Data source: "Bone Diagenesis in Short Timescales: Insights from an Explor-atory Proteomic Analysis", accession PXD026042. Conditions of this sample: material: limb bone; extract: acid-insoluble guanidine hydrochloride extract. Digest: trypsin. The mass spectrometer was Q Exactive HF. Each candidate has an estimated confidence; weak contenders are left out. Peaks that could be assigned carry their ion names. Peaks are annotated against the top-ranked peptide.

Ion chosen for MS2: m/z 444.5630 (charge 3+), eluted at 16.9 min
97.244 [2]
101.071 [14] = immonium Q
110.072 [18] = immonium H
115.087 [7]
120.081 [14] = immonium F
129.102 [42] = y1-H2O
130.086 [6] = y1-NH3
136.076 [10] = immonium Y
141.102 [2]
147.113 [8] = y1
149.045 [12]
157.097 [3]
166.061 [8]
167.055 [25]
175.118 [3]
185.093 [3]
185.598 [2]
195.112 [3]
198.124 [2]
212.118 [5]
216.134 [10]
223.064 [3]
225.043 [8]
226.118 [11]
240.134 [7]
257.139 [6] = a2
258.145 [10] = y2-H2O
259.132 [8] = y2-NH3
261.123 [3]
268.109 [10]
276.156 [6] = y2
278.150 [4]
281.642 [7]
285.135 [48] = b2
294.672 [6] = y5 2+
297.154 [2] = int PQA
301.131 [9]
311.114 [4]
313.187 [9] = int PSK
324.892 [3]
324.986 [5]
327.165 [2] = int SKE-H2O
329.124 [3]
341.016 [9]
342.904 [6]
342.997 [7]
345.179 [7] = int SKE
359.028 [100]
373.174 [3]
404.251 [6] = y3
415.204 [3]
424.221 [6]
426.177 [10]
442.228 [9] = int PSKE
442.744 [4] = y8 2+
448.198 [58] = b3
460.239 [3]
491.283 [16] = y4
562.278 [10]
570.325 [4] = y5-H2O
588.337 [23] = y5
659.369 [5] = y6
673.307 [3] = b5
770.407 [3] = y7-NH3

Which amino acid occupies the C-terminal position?
Residue: lysine (K).

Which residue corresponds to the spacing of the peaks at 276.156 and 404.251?
Here the gap is 128.095, a match for lysine (K) with its residue mass of 128.095.

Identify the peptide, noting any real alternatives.
FHYPQAPSKEK
Est. probability: 99%
Close rivals: none in contention

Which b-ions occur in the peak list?
b2, b3 and b5.

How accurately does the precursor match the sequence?
Against the calculated m/z of 444.5629, the error is +0.1 ppm.